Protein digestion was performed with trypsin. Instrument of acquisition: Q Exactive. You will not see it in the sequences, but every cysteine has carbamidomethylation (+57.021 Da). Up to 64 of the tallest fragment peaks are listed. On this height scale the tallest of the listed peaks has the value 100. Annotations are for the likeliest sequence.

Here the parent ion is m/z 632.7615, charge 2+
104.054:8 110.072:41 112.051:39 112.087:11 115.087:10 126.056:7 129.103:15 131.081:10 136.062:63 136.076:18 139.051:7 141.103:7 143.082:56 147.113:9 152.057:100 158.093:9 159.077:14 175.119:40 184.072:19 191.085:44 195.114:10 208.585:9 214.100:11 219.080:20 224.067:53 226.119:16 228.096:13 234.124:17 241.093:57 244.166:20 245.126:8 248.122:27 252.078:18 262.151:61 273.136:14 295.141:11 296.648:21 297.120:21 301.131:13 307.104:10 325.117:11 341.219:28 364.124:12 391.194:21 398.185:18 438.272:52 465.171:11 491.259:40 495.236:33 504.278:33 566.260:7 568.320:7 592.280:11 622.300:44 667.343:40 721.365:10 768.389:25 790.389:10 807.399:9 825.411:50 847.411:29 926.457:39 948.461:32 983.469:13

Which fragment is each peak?
175.119 is y1, 262.151 is y2, 391.194 is y3, 504.278 is y4, 667.343 is y5, 768.389 is y6, 825.411 is y7, 926.457 is y8, 158.093 is y1-NH3, 245.126 is y2-NH3, 807.399 is y7-H2O, 184.072 is b2-H3PO4, 241.093 is b3-H3PO4, 112.087 is imm R-NH3, 136.076 is imm Y

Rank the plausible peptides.
S(ph)NGTGTYLESR (high)

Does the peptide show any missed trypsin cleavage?
No missed cleavages.